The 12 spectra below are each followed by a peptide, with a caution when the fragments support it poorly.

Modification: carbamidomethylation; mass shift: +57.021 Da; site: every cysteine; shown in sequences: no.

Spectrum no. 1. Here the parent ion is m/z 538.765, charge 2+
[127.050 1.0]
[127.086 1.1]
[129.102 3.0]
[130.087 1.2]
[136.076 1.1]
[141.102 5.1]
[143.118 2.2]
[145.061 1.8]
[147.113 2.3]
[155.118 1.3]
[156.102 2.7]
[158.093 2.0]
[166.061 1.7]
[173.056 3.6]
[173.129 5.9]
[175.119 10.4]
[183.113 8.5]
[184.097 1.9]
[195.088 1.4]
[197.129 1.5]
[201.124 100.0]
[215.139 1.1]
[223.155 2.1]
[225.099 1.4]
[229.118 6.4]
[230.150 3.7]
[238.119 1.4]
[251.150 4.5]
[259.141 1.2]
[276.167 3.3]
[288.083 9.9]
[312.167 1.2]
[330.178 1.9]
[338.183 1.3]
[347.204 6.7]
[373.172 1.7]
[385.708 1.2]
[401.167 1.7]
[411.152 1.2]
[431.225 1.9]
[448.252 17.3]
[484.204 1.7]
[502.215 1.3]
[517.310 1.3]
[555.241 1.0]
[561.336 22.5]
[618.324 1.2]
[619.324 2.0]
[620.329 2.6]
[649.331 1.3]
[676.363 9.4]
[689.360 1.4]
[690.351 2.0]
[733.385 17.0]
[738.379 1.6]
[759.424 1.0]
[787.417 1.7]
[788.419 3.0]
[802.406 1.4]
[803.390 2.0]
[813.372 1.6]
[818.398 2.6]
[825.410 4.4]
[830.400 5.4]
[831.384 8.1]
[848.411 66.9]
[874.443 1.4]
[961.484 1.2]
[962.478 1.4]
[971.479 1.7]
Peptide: DLN(+0.98)GDLTATR
Confidence in the match: high, 99%
Formula: C43H73N13O19
Share of listed intensity explained: 75%
Protein's organism: Homo sapiens
Precursor neutral mass: 1075.515 Da
Stretches of unproven order: D1-L2
Marked peaks:
175.119: y1
276.167: y2
347.204: y3
448.252: y4
561.336: y5
676.363: y6
733.385: y7
848.411: y8
229.118: b2
401.167: b4
158.093: y1-17
259.141: y2-17
330.178: y3-17
431.225: y4-17
830.400: y8-18
831.384: y8-17
201.124: a2
373.172: a4
145.061: int N(+0.98)G-28
173.056: int N(+0.98)G
197.129: int LT-18
215.139: int LT
288.083: int N(+0.98)GD

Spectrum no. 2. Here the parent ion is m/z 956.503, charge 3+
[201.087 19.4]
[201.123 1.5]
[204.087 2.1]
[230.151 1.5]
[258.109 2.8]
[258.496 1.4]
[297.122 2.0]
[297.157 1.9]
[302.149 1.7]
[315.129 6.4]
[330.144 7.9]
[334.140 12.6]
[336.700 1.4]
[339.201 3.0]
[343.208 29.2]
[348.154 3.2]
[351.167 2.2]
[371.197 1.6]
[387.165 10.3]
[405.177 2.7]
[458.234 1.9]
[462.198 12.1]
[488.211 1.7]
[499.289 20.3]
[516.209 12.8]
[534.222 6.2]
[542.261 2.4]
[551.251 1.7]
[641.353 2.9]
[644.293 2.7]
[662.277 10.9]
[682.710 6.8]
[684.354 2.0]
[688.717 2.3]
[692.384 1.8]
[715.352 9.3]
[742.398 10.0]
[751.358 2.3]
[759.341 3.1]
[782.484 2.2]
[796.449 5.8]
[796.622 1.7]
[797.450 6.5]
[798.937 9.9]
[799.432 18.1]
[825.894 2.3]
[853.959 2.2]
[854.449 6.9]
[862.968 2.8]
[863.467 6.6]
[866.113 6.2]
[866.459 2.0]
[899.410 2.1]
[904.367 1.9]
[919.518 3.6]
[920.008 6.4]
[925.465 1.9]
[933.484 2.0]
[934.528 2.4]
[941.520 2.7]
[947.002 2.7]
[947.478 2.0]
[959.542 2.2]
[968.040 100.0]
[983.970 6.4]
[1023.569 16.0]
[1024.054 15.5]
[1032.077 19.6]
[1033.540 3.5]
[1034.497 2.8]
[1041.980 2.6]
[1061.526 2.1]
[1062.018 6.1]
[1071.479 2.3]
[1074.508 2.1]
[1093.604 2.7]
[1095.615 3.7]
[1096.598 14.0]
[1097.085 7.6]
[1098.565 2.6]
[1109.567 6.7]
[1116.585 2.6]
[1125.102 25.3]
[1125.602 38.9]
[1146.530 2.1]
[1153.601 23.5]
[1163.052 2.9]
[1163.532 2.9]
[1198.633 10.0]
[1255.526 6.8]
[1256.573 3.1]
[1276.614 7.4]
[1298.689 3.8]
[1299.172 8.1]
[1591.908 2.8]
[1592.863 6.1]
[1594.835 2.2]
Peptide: (+42.01)-TKEAFGEQPLQLTTKPDLLAWDPAR
Confidence in the match: high, 98%
Formula: C130H203N33O40
Share of listed intensity explained: 63%
Protein's organism: Homo sapiens
Precursor neutral mass: 2866.487 Da
Stretches of unproven order: T1-K2, E3-A4, P16-D17, A20-W21, P23-R25
Marked peaks:
343.208: y3
458.234: y4
715.352: y6
941.520: y8
1153.601: y10
641.353: y11^2+
742.398: y13^2+
798.937: y14^2+
862.968: y15^2+
919.518: y16^2+
968.040: y17^2+
1032.077: y18^2+
1096.598: y19^2+
1125.102: y20^2+
1198.633: y21^2+
1298.689: y23^2+
866.113: y23^3+
853.959: y15-18^2+
854.449: y15-17^2+
959.542: y17-17^2+
1023.569: y18-17^2+
1116.585: y20-17^2+
684.354: b12-17^2+
201.087: int EA
230.151: int TK
258.109: int EQ
297.122: int GEQ-18
315.129: int GEQ
330.144: int EAF-18
334.140: int FGE
339.201: int QPL
348.154: int EAF
405.177: int EAFG
462.198: int FGEQ
799.432: y14^2+ 13C
1125.602: y20^2+ 13C

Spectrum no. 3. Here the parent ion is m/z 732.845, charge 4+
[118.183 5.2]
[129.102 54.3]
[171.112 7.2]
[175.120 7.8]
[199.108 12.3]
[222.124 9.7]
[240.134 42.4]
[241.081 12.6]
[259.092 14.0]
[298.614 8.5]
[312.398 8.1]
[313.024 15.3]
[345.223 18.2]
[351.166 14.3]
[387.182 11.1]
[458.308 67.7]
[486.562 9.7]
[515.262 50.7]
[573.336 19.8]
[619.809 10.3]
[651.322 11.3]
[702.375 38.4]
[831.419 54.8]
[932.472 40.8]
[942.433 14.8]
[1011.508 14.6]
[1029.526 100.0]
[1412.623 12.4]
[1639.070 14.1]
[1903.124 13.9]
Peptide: EKEEEEKPEAKEEEGQPTEEDLGLR
Confidence in the match: fairly high, 90%
Formula: C121H194N32O52
Share of listed intensity explained: 72%
Protein's organism: Homo sapiens
Precursor neutral mass: 2927.351 Da
Stretches of unproven order: E1-E3, E4-Q16, G23-L24
Marked peaks:
175.120: y1
345.223: y3
458.308: y4
573.336: y5
702.375: y6
831.419: y7
932.472: y8
1029.526: y9
515.262: y9^2+
387.182: b3
1011.508: y9-18
240.134: b2-18
171.112: int LG
199.108: int PT
241.081: int EE-18
259.092: int EE

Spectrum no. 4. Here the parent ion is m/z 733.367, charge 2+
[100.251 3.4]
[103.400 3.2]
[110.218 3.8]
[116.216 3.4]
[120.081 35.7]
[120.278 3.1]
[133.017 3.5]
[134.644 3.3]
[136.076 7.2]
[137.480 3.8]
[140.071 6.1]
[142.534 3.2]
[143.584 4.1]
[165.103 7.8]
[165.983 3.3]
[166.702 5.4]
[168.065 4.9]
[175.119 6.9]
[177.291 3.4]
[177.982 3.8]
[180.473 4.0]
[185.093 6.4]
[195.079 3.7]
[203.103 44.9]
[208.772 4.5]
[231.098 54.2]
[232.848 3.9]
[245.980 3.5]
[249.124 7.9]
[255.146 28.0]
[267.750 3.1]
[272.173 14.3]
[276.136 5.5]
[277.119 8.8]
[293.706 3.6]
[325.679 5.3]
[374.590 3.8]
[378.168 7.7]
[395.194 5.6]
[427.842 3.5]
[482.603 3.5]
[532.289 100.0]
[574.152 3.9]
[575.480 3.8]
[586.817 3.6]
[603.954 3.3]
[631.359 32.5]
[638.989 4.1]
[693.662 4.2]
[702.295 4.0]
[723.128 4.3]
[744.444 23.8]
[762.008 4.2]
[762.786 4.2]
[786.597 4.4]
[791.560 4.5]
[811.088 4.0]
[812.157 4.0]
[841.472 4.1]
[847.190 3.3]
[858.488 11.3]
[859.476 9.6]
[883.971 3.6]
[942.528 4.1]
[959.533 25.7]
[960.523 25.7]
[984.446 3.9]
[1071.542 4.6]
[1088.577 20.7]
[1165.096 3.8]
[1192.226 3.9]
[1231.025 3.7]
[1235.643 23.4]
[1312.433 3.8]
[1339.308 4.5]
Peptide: TEFQTN(+0.98)LVPYPR
Confidence in the match: medium, 65%
Also possible: TEFQ(+0.98)TNLVPYPR (very low, 30%)
Precursor neutral mass: 1464.719 Da
Marked peaks for the leading candidate:
175.119: y1
272.173: y2
532.289: y4
631.359: y5
744.444: y6
859.476: y7
960.523: y8
1088.577: y9
1235.643: y10
231.098: b2
378.168: b3
255.146: y2-17
1071.542: y9-17
203.103: a2
249.124: int EF-28
276.136: int FQ
277.119: int EF
120.081: F immonium
136.076: Y immonium

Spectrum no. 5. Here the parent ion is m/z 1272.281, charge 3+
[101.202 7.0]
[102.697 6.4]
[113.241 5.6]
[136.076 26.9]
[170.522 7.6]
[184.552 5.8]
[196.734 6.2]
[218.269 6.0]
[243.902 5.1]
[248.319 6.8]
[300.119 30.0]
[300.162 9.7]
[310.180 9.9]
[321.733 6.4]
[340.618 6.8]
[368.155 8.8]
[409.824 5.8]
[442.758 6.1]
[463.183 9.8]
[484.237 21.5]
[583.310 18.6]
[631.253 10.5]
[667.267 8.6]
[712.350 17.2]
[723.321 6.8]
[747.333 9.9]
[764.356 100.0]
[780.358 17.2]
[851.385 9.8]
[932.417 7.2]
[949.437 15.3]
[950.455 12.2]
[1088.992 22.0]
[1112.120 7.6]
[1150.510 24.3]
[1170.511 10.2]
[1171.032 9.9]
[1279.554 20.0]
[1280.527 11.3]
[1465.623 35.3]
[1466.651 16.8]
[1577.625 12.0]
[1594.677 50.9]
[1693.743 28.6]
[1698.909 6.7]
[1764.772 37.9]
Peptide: KNQVSLTCLVKGFYPSDIAVEWESNGQPENNYK
Confidence in the match: fairly high, 90%
Formula: C169H256N44O55S
Share of listed intensity explained: 63%
Precursor neutral mass: 3813.821 Da
Stretches of unproven order: K1-Y14, P15-I18, S24-N25, G26-Q27, P28-K33
Marked peaks:
764.356: y6
949.437: y8
1150.510: y10
1279.554: y11
1465.623: y12
1594.677: y13
1693.743: y14
1764.772: y15
1088.992: y19^2+
747.333: y6-17
932.417: y8-17
300.119: int PSD
463.183: int YPSD
484.237: int PSDIA
583.310: int PSDIAV
136.076: Y immonium

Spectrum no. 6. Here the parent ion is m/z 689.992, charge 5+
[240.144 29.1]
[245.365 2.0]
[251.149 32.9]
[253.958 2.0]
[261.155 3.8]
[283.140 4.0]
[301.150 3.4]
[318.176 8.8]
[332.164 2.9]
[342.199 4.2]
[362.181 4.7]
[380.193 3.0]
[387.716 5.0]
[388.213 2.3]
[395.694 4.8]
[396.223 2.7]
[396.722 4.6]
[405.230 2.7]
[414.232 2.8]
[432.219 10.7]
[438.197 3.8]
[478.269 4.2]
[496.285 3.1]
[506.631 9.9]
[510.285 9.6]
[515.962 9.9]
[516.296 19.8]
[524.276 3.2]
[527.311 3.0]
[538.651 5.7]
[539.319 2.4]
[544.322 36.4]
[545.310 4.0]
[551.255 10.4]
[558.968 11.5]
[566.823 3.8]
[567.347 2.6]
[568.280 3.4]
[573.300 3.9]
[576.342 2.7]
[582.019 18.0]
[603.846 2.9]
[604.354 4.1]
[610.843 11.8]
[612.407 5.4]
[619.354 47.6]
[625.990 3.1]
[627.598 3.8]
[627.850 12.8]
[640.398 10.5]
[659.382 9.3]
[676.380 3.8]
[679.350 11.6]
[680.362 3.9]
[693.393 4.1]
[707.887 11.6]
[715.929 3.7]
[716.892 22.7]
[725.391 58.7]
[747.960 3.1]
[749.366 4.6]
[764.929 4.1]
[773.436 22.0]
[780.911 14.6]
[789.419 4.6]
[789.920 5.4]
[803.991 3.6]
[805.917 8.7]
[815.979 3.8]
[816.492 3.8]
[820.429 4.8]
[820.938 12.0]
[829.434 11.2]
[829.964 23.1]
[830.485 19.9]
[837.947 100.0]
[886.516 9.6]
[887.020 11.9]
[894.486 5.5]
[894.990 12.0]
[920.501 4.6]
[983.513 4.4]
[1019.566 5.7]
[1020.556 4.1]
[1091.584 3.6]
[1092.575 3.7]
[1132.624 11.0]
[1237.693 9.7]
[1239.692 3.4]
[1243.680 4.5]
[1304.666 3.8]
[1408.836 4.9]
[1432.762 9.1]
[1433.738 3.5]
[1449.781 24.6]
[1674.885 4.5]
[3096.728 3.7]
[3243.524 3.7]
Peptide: HLEGNKLQVLGKDLLLPQPDLRYLFLNGNK
Confidence in the match: high, 99%
Formula: C158H257N43O43
Share of listed intensity explained: 60%
Protein's organism: Homo sapiens
Precursor neutral mass: 3444.924 Da
Stretches of unproven order: H1-L2, G4-N5, G11-K12, P19-D20, L21-R22, Y23-F25, N29-K30
Marked peaks:
261.155: y2
318.176: y3
432.219: y4
545.310: y5
1237.693: y10
619.354: y10^2+
1449.781: y12
725.391: y12^2+
789.419: y13^2+
1674.885: y14
837.947: y14^2+
558.968: y14^3+
894.486: y15^2+
251.149: b2
380.193: b3
551.255: b5
679.350: b6
396.722: b7^2+
920.501: b8
1019.566: b9
510.285: b9^2+
566.823: b10^2+
659.382: b12^2+
716.892: b13^2+
478.269: b13^3+
773.436: b14^2+
515.962: b14^3+
886.516: b16^2+
1239.692: b22^2+
301.150: y3-17
610.843: y10-17^2+
1432.762: y12-17
780.911: y13-17^2+
829.434: y14-17^2+
362.181: b3-18
387.716: b7-18^2+
388.213: b7-17^2+
707.887: b13-18^2+
764.929: b14-17^2+
342.199: int DLL
414.232: int LGKD
438.197: int PQPD
789.920: y13^2+ 13C
887.020: b16^2+ 13C

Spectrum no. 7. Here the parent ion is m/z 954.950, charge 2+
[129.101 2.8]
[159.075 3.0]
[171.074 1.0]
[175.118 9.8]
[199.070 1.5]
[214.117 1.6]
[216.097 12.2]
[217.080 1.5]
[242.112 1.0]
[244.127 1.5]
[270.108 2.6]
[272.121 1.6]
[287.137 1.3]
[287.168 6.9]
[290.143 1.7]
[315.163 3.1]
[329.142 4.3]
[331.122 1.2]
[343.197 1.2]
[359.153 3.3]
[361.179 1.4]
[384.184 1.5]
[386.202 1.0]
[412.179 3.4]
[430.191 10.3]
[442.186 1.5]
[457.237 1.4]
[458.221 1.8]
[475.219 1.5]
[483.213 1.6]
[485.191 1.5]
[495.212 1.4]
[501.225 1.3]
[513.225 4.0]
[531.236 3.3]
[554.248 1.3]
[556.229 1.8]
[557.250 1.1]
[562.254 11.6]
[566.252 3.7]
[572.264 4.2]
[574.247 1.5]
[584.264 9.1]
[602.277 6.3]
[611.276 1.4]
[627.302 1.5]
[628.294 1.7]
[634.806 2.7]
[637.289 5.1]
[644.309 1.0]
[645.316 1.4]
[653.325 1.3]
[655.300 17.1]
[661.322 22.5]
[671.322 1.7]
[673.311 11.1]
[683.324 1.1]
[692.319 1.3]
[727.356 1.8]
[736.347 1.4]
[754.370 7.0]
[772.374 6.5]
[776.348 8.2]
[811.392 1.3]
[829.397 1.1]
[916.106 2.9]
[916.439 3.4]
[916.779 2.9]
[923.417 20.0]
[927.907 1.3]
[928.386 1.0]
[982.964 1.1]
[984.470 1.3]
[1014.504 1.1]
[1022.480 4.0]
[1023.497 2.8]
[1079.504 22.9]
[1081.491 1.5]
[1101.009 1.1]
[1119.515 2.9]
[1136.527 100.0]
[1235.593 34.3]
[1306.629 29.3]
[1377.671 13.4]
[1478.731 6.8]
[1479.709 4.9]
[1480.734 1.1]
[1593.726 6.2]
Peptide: TGGVDTAAVGGVFDVSNADR picked at isotope +1
Confidence in the match: fairly high, 90%
Formula: C79H126N24O31
Share of listed intensity explained: 83%
Protein's organism: Homo sapiens
Precursor neutral mass: 1907.885 Da (M+1 peak)
Stretches of unproven order: T1-G2
Marked peaks:
175.118: y1
290.143: y2
361.179: y3
475.219: y4
562.254: y5
661.322: y6
776.348: y7
923.417: y8
1022.480: y9
1079.504: y10
1136.527: y11
1235.593: y12
1306.629: y13
1377.671: y14
1478.731: y15
1593.726: y16
159.075: b2
216.097: b3
315.163: b4
430.191: b5
531.236: b6
602.277: b7
673.311: b8
772.374: b9
829.397: b10
1119.515: y11-17
412.179: b5-18
513.225: b6-18
584.264: b7-18
655.300: b8-18
754.370: b9-18
811.392: b10-18
287.168: a4
645.316: a8
199.070: int DT-18
214.117: int GGV
217.080: int DT
244.127: int TAA
272.121: int GVD
329.142: int GGVD
343.197: int TAAV
359.153: int DTAA

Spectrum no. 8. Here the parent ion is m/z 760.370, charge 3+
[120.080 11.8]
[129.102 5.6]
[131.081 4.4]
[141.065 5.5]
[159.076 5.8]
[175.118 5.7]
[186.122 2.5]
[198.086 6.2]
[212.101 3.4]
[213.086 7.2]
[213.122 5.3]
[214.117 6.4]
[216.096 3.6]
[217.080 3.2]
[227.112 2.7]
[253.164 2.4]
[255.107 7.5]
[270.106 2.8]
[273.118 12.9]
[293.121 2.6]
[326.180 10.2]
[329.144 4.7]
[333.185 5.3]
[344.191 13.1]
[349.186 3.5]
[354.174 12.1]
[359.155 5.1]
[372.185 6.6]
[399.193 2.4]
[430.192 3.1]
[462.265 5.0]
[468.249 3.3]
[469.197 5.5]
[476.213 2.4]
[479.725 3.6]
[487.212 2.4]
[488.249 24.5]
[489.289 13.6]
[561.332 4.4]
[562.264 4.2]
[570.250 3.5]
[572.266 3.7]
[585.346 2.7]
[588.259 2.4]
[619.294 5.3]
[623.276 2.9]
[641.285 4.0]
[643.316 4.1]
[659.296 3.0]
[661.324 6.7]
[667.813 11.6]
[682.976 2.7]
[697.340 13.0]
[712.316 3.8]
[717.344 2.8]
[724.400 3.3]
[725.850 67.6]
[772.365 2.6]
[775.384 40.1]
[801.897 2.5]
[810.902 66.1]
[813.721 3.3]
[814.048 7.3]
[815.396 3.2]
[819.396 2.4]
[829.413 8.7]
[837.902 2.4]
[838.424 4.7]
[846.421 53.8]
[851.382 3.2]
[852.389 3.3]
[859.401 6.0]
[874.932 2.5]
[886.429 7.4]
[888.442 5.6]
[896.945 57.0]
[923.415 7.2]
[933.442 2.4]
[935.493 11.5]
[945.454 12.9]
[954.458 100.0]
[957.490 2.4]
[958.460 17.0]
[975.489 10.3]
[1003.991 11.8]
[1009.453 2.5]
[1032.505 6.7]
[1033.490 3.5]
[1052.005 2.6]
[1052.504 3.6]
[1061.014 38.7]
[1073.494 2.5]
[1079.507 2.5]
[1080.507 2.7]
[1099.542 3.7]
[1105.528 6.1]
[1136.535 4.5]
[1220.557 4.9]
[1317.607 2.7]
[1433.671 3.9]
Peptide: GTGGVDTAAVADVYDISNIDRIG
Confidence in the match: fairly high, 90%
Formula: C96H155N27O37
Share of listed intensity explained: 66%
Protein's organism: Homo sapiens
Precursor neutral mass: 2278.088 Da
Stretches of unproven order: G1-T2, A11-S17, N18-G23
Marked peaks:
344.191: y6^2+
725.850: y13^2+
775.384: y14^2+
810.902: y15^2+
846.421: y16^2+
896.945: y17^2+
954.458: y18^2+
1003.991: y19^2+
1032.505: y20^2+
1061.014: y21^2+
159.076: b2
216.096: b3
273.118: b4
372.185: b5
487.212: b6
588.259: b7
659.296: b8
829.413: b10
1433.671: y13-17
717.344: y13-17^2+
801.897: y15-18^2+
837.902: y16-17^2+
888.442: y17-17^2+
945.454: y18-18^2+
1052.005: y21-18^2+
1052.504: y21-17^2+
141.065: b2-18
198.086: b3-18
255.107: b4-18
354.174: b5-18
469.197: b6-18
570.250: b7-18
641.285: b8-18
712.316: b9-18
131.081: a2
214.117: int GGV
217.080: int DT
329.144: int GGVD
359.155: int DTAA
430.192: int DISN

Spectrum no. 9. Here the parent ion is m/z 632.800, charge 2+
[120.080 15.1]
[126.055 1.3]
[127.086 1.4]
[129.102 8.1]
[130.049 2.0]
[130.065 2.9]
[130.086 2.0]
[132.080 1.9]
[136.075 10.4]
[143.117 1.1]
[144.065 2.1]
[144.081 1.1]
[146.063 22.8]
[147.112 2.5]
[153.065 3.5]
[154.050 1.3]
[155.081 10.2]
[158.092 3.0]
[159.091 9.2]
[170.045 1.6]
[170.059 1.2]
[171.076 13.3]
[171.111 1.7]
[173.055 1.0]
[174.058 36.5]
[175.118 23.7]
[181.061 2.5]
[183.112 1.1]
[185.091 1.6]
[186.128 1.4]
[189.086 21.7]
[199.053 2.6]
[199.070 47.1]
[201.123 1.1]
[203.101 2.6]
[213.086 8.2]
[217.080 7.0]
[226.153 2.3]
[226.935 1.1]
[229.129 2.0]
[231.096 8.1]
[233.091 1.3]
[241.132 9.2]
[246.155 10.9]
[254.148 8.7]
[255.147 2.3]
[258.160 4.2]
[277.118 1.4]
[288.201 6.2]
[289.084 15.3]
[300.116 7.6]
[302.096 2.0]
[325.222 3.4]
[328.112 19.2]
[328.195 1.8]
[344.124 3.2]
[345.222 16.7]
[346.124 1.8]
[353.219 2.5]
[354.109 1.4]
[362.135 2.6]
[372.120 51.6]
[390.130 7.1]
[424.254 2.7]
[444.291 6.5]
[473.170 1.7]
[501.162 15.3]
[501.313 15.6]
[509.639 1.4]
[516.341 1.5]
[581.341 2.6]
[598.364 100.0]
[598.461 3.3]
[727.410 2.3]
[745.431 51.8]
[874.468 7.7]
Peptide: (+43.01)-MDTEFPGVVAR
Confidence in the match: high, 99%
Formula: C54H85N15O18S
Share of listed intensity explained: 43%
Protein's organism: Homo sapiens
Precursor neutral mass: 1263.585 Da
Stretches of unproven order: M1-T3
Marked peaks:
175.118: y1
246.155: y2
345.222: y3
444.291: y4
501.313: y5
598.364: y6
745.431: y7
874.468: y8
158.092: y1-17
229.129: y2-17
328.195: y3-17
581.341: y6-17
254.148: int PGV
328.112: int DTE-18
346.124: int DTE
353.219: int PGVV
424.254: int PGVVA
120.080: F immonium

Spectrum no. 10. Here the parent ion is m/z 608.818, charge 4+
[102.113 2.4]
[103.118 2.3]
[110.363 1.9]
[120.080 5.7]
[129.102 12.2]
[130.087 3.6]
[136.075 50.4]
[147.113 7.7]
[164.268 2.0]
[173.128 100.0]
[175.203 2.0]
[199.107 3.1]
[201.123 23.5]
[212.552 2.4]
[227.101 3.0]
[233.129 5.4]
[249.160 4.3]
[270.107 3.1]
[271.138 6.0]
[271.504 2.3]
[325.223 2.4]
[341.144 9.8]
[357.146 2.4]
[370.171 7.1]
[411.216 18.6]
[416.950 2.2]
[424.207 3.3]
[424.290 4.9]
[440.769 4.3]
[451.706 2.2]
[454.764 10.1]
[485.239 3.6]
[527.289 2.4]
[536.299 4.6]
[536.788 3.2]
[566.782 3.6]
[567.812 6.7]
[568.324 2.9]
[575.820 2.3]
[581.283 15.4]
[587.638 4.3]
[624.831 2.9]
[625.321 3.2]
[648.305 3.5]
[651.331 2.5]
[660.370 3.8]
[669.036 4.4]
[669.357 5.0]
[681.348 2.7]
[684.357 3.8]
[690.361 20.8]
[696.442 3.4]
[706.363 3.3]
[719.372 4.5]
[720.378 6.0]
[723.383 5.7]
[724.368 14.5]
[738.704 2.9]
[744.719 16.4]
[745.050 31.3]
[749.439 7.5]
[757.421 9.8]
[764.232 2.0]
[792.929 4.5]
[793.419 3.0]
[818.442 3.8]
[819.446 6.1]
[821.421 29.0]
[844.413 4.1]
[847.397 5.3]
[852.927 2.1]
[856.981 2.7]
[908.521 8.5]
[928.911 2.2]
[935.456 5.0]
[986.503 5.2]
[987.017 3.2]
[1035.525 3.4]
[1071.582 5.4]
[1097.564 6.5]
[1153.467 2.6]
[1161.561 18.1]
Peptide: SLYPDGSKPVKVPENPPSM(+15.99)VFK
Confidence in the match: fairly high, 90%
Formula: C111H174N26O33S
Share of listed intensity explained: 68%
Protein's organism: Homo sapiens
Precursor neutral mass: 2431.243 Da
Stretches of unproven order: S1-L2, D5-S7, P9-V12, P13-E14, P17-F21
Marked peaks:
147.113: y1
724.368: y6
821.421: y7
411.216: y7^2+
935.456: y8
1161.561: y10
581.283: y10^2+
792.929: y14^2+
856.981: y15^2+
986.503: y18^2+
690.361: y19^3+
744.719: y20^3+
201.123: b2
129.102: y1-18
130.087: y1-17
660.370: y6-64
706.363: y6-18
757.421: y7-64
1097.564: y10-64
173.128: a2
199.107: int PE-28
227.101: int PE
270.107: int PDG
325.223: int KPV
341.144: int PEN
424.290: int PVKV
485.239: int PDGSK
120.080: F immonium
136.075: Y immonium
745.050: y20^3+ 13C

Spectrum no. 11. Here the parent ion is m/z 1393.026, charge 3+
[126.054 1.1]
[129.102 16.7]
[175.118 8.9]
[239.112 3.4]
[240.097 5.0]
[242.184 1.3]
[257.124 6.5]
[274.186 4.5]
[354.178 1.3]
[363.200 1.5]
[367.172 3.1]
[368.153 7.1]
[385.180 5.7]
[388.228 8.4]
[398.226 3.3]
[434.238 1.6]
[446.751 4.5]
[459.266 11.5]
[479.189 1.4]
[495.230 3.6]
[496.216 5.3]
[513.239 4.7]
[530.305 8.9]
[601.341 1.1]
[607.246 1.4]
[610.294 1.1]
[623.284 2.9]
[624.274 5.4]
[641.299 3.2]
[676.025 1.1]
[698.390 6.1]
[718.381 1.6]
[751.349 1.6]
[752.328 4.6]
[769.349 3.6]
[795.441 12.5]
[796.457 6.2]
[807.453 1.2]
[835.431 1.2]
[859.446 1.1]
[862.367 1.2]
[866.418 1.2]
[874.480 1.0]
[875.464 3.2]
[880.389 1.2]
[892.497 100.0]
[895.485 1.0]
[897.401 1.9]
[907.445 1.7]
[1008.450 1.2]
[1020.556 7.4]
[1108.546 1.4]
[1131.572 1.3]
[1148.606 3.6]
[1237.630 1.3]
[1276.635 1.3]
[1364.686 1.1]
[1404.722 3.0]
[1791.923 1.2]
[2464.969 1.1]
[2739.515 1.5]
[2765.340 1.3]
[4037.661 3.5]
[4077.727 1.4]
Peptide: LKPQQ(+0.98)QQQQQQQQQQQQQQQQQQQQQPPPAAANVR
Confidence in the match: very low, 20%
Also possible: LKPQ(+0.98)QQQQQQQQQQQQQQQQQQQQQQPPPAAANVR (very low, 20%); LKPQQQQ(+0.98)QQQQQQQQQQQQQQQQQQQPPPAAANVR (very low, 15%); LKPQQQ(+0.98)QQQQQQQQQQQQQQQQQQQQPPPAAANVR (very low, 15%)
Precursor neutral mass: 4176.056 Da
Marked peaks for the leading candidate:
175.118: y1
274.186: y2
388.228: y3
459.266: y4
530.305: y5
601.341: y6
698.390: y7
795.441: y8
398.226: y8^2+
892.497: y9
446.751: y9^2+
1020.556: y10
1148.606: y11
1404.722: y13
242.184: b2
1364.686: b11
875.464: y9-17
835.431: b7-17
866.418: b14-17^2+
257.124: int QQ
354.178: int QQP
363.200: int PPPA
385.180: int QQQ
434.238: int PPPAA
513.239: int QQQQ

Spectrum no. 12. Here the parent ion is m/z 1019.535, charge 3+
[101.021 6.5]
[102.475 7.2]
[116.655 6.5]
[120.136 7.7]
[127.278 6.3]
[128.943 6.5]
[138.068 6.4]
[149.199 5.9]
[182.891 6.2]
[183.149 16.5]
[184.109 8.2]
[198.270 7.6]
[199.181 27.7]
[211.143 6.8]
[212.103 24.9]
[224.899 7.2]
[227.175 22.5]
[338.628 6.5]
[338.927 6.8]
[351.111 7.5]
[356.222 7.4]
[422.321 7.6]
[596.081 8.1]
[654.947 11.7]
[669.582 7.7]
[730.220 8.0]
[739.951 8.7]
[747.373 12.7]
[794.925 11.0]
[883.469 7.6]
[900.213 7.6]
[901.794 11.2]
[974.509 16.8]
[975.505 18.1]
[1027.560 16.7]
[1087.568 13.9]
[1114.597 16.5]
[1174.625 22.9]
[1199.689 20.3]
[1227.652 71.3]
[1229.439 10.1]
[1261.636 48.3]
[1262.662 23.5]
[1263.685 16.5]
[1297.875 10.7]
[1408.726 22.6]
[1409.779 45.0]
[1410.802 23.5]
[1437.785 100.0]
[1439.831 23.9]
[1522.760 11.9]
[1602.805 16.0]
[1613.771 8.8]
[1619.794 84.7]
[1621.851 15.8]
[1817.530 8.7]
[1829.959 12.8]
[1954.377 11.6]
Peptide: LLEGEESRISLPLPNFSSLNLRETNLD
Confidence in the match: fairly high, 90%
Formula: C133H218N36O46
Share of listed intensity explained: 58%
Protein's organism: Homo sapiens
Precursor neutral mass: 3055.583 Da
Stretches of unproven order: G4-I9, P12-L13, N20-L21, R22-D27
Marked peaks:
747.373: y6
974.509: y8
1087.568: y9
1174.625: y10
1261.636: y11
1408.726: y12
1522.760: y13
1619.794: y14
1829.959: y16
227.175: b2
356.222: b3
1027.560: b9
1114.597: b10
1227.652: b11
1437.785: b13
1602.805: y14-17
199.181: a2
184.109: int PN-28
212.103: int PN
975.505: y8 13C

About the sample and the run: Organism of origin: Homo sapiens. Fragmentation by HCD.